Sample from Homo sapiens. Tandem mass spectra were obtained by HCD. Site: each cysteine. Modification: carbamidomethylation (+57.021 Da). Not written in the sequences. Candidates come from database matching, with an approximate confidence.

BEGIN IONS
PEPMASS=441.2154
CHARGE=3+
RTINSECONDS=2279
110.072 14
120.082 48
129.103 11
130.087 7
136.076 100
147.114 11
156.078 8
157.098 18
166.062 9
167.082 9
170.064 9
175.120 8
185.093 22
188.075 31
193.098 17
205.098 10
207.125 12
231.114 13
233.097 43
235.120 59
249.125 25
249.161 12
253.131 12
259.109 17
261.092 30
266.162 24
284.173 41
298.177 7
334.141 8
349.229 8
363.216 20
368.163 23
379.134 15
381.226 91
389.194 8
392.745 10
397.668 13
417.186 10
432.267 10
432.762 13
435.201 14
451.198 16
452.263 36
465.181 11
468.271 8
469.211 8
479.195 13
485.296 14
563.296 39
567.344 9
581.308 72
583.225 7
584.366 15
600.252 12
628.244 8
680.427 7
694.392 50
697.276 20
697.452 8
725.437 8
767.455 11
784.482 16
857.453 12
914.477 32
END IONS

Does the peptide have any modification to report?
No, none.

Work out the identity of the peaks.
y1 +K at 147.114, y2 +H at 284.173, y3 +P at 381.226, y4 +A at 452.263, y5 +E at 581.308, y6 +I at 694.392, y7 +Y at 857.453, y8 +G at 914.477, b2 +ME at 261.092, b4 +FG at 465.181, b5 +Y at 628.244, y1-H2O at 129.103, y1-NH3 at 130.087, y2-H2O at 266.162, y3-H2O at 363.216, y5-H2O at 563.296, a2 at 233.097, a5 at 600.252, int FG at 205.098, int PH-CO at 207.125, int PH at 235.120, int EFG at 334.141, int FGY at 368.163, int EAPH at 435.201, imm. H at 110.072, imm. F at 120.082, imm. Y at 136.076

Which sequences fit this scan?
MEFGYIEAPHK (99%)

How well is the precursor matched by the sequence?
The calculated value is m/z 441.2130, and the resulting error is +5.4 ppm.

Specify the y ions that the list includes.
y1, y2, y3, y4, y5, y6, y7 and y8.

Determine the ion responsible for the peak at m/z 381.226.
m/z: 381.226 | Ion: y3 | Description: the last 3 residues (PHK), charge 1+

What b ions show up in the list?
b2, b4 and b5.